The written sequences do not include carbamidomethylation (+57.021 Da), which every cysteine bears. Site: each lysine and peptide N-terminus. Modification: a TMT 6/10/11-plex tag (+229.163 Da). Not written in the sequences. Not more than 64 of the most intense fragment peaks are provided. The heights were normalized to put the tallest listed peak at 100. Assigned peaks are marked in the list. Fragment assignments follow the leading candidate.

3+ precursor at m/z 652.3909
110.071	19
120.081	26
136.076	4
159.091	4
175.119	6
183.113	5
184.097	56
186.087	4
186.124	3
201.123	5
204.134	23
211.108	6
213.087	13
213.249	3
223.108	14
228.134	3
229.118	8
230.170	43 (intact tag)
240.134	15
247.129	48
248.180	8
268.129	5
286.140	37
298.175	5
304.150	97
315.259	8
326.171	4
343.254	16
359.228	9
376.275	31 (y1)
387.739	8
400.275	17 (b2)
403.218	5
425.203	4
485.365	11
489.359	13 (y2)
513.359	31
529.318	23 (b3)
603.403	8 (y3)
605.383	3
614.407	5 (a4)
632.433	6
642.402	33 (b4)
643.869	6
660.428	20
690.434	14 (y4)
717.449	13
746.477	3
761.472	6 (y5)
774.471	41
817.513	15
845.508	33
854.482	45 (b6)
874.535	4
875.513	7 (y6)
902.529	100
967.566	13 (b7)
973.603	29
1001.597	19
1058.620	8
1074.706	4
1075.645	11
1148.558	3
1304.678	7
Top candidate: GLEIPDILNASNLK
Confidence in the match: 0.98
Modified residues: only the fixed ones | Molecular formula: C82[13C]8H153N19[15N]2O26 | Error: +0.2 ppm | Share of listed intensity explained: 23% | Cleavages seen: 11 of 13 | Protein: Translation machinery-associated protein 16 (TMA16, Q96EY4) | Protein positions: 128-141 | Cleavage: one end was not made by the enzyme

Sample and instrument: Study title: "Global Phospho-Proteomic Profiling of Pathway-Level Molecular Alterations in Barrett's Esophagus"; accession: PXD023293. The origin of the sample is Homo sapiens. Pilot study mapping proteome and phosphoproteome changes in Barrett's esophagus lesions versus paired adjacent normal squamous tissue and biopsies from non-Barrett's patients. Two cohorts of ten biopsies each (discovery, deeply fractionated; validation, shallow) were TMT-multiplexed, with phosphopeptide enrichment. The sample: material: esophageal biopsy; multiplexed: Barrett's esophagus, paired adjacent normal and non-Barrett's control biopsies. Enzymatic digestion was performed using trypsin. The instrument in this experiment was Q Exactive HF-X. Charge deconvolution was applied to those fragments whose charge was readable.